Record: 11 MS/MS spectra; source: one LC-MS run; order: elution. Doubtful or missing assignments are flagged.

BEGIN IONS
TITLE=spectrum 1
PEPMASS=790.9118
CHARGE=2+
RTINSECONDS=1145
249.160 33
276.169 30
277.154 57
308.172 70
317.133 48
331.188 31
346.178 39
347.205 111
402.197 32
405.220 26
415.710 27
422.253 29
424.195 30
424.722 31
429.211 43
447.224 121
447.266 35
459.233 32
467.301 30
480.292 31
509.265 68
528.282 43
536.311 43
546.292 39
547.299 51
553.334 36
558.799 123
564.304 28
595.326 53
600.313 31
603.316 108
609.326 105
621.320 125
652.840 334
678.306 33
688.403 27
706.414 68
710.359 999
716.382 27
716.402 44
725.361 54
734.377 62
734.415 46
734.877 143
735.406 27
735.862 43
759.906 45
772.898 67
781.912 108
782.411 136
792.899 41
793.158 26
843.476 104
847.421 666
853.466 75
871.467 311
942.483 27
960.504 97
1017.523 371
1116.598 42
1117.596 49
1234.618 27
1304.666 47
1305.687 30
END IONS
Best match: no confident match

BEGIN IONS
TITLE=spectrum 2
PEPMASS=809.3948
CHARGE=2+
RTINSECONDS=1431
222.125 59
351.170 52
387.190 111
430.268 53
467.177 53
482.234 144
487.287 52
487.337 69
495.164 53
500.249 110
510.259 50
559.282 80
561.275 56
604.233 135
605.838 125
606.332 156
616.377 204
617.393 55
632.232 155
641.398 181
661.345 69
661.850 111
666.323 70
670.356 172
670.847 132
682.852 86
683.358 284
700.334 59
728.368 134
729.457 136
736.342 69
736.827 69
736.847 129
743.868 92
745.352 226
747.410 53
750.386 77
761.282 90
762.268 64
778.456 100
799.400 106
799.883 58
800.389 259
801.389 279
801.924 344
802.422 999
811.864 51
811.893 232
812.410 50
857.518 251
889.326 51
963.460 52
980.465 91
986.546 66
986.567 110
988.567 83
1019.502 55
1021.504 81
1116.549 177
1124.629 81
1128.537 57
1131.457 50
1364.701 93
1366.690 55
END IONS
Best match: YDESHEQIEALRK (confidence 0.99)
Backbone bonds with an ion: 9 of 12
Cleavage: one end was not made by the enzyme
Matched peaks: 467.177 [a4], 487.337 [y4], 495.164 [b4], 604.233 [a5], 605.838 [y10^2], 616.377 [y5], 632.232 [b5], 661.345 [y11-H2O^2], 661.850 [y11-NH3^2], 670.356 [y11^2], 729.457 [y6], 736.342 [b12^2], 761.282 [b6], 800.389 [parent-H2O^2], 857.518 [y7], 889.326 [b7], 986.567 [y8], 1131.457 [b9]

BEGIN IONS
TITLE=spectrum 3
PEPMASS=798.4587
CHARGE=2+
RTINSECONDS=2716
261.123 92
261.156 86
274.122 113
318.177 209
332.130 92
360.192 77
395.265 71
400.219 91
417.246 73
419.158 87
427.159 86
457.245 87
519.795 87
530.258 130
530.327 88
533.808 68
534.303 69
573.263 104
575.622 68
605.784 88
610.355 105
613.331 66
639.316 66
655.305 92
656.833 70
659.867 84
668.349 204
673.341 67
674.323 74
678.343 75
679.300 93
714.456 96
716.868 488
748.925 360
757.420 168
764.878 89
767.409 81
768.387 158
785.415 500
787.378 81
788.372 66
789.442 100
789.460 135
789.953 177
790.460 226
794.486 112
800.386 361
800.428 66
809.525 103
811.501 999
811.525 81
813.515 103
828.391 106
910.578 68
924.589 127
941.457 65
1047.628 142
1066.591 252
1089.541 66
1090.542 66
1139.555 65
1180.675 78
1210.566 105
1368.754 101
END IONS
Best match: VKN[Deamidated]GGTNIPAILVGNK (confidence 0.95)
Backbone bonds with an ion: 11 of 15
Matched peaks: 261.156 [y2], 318.177 [y3], 395.265 [internal IPAI], 400.219 [b4], 417.246 [y4], 457.245 [b5], 530.327 [y5], 655.305 [b7-NH3], 659.867 [b14-NH3^2], 714.456 [y7], 748.925 [y15^2], 757.420 [a8], 767.409 [b8-H2O], 768.387 [b8-NH3], 785.415 [b8], 789.460 [parent-H2O^2], 789.953 [parent-NH3^2], 790.460 [parent-NH3^2 M+1], 794.486 [y8-NH3], 811.501 [y8], 924.589 [y9], 1066.591 [b11], 1368.754 [y14]

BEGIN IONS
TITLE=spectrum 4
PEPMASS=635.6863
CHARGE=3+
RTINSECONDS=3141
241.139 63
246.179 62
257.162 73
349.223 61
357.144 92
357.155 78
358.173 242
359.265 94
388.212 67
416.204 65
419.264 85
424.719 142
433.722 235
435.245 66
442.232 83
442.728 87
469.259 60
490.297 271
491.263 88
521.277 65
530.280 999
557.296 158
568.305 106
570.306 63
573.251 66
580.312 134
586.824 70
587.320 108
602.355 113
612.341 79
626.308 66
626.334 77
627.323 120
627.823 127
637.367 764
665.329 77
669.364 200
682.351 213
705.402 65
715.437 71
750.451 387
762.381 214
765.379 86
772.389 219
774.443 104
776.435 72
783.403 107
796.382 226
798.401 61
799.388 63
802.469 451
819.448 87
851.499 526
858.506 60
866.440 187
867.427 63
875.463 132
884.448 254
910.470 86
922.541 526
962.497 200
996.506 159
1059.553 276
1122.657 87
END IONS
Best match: NKDPINTTVATLFAK[Carbamidomethyl]SK (confidence 0.65); else NKDPINTTVATLFAKSK[Carbamidomethyl] (confidence 0.05)
Matched peaks, taking the likeliest candidate: 257.162 [internal AK[Carbamidomethyl]], 358.173 [b3], 419.264 [y3], 433.722 [b8-H2O^2], 442.728 [b8^2], 490.297 [y4], 491.263 [internal FAK[Carbamidomethyl]S], 568.305 [b5], 612.341 [y11^2], 626.334 [b12-NH3^2], 637.367 [y5], 665.329 [b6-NH3], 669.364 [y12^2], 682.351 [b6], 750.451 [y6], 765.379 [b7-H2O], 774.443 [y14^2], 783.403 [b7], 851.499 [y7], 866.440 [b8-H2O], 867.427 [b8-NH3], 884.448 [b8], 922.541 [y8], 1122.657 [y10]

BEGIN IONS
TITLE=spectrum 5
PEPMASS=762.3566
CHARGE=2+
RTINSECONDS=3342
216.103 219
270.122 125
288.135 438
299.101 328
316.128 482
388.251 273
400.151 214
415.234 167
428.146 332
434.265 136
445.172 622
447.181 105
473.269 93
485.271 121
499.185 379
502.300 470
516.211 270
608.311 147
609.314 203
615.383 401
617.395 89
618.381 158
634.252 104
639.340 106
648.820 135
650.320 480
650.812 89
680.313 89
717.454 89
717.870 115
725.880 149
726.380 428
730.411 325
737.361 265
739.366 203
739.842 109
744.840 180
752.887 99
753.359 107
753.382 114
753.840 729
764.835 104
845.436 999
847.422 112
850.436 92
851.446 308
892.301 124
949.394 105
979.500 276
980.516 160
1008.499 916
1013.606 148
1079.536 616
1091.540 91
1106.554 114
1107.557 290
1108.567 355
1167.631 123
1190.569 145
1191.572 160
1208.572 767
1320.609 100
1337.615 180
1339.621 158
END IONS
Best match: not identified

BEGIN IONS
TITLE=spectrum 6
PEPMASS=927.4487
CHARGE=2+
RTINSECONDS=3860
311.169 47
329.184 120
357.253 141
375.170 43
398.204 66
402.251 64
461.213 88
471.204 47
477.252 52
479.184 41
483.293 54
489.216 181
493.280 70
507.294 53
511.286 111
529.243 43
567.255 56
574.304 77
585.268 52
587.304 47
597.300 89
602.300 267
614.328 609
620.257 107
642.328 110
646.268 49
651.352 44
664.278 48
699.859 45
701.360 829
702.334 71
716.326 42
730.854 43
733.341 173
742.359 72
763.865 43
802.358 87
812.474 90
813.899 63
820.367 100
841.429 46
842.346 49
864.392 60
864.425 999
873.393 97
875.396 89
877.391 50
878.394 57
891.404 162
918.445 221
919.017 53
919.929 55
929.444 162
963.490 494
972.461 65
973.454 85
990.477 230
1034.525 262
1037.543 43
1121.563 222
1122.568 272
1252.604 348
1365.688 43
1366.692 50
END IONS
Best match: none found

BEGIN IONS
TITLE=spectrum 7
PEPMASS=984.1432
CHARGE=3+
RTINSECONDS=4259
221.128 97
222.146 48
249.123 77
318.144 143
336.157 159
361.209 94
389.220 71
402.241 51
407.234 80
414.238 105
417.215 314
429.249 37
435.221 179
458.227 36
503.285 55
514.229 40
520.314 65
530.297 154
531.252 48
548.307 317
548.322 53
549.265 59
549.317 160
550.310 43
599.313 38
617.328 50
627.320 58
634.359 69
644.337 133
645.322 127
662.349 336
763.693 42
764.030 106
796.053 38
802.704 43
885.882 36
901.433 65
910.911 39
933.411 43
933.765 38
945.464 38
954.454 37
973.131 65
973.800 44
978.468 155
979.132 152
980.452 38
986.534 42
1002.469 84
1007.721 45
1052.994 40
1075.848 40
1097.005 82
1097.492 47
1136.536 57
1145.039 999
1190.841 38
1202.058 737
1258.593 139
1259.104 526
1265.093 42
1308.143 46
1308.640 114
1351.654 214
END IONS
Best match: no confident match

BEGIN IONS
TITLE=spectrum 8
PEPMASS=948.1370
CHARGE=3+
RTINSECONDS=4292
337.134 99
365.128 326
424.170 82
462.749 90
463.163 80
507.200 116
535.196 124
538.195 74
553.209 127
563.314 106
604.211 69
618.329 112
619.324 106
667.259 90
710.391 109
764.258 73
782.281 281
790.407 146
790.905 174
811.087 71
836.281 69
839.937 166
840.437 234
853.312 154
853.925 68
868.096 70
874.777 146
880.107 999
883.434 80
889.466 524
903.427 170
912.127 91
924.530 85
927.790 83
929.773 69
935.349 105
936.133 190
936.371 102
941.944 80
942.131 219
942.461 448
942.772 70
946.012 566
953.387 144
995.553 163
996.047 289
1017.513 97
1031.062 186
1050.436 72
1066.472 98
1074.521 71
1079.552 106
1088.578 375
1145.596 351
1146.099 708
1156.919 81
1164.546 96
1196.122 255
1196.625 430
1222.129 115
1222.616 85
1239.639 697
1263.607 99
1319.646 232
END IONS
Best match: not identified

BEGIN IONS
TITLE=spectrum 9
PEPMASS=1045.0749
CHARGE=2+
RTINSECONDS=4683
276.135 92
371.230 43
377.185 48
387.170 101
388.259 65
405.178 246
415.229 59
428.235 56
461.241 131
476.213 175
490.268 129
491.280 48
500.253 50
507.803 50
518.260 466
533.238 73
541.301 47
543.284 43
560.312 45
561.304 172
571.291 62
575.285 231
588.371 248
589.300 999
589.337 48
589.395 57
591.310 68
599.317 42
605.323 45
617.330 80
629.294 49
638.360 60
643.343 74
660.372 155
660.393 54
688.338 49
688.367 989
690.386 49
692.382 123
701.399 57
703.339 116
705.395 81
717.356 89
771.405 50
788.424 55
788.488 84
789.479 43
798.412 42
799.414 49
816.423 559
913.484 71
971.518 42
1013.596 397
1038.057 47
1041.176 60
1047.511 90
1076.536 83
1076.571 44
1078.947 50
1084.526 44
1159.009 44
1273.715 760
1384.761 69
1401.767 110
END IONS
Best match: GAFEIAVQPYPQT[Dehydrated]MSVKLK (confidence 0.20); else GAFEIAVQPYPQTMS[Dehydrated]VKLK (confidence 0.15)
Matched peaks, taking the likeliest candidate: 276.135 [b3], 377.185 [a4], 387.170 [b4-H2O], 405.178 [b4], 461.241 [internal AFEI], 490.268 [a5], 500.253 [b5-H2O], 518.260 [b5], 561.304 [a6], 571.291 [b6-H2O], 589.300 [b6], 660.372 [a7], 688.367 [b7], 692.382 [y12-H2O^2], 798.412 [b8-H2O], 799.414 [b8-NH3], 816.423 [b8], 913.484 [b9], 1013.596 [y9], 1076.536 [b10], 1273.715 [y11], 1401.767 [y12]

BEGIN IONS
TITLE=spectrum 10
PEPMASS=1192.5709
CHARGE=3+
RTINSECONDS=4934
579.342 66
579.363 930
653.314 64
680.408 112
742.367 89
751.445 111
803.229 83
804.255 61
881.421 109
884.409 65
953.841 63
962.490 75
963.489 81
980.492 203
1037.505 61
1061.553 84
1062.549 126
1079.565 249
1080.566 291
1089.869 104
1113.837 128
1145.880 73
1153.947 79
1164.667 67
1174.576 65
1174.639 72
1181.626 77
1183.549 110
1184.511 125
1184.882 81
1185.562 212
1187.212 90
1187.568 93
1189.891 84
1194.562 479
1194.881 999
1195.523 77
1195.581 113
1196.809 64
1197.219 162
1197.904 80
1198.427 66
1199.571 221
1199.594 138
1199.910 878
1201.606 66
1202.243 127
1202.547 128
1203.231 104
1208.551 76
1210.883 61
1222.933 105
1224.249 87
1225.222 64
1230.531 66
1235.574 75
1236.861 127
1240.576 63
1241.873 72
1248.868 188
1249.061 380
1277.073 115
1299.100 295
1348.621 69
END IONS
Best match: ANVTYSDLVVLPDDNDM[Oxidation]DVQTDGNSEATPPPIR via the M+1 peak (confidence 0.40); else ANVTYSDLVVLP[Oxidation]DDNDMDVQTDGNSEATPPPIR via the M+1 peak (confidence 0.10); else ANVTYSDLVVLPDDNDM[Oxidation]DVQTDGN[Deamidated]SEATPPPIR (confidence 0.05)
Matched peaks, taking the likeliest candidate: 579.363 [y5], 680.408 [y6], 751.445 [y7], 963.489 [b9], 1062.549 [b10]

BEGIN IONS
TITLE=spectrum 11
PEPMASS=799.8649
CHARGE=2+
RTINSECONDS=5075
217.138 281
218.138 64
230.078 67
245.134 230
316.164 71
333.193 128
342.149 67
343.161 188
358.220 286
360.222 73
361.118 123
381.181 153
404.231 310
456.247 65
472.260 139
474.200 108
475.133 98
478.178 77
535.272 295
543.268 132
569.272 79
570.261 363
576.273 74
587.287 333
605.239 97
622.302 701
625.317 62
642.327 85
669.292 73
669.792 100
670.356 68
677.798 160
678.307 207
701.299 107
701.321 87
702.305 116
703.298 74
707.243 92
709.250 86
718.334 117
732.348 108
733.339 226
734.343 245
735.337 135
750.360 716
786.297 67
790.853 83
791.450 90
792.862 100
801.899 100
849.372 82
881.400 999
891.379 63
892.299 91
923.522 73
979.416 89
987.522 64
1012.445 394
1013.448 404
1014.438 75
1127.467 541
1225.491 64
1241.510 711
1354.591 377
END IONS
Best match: not identified

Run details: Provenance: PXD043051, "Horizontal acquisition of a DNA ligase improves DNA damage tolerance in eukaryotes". The analysed material came from Adineta vaga. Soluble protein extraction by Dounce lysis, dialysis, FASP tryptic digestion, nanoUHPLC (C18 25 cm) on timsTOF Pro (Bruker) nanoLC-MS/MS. Recorded for this sample: material: whole animal soluble protein extract. The protease used was trypsin. Instrument for these spectra: timsTOF Pro.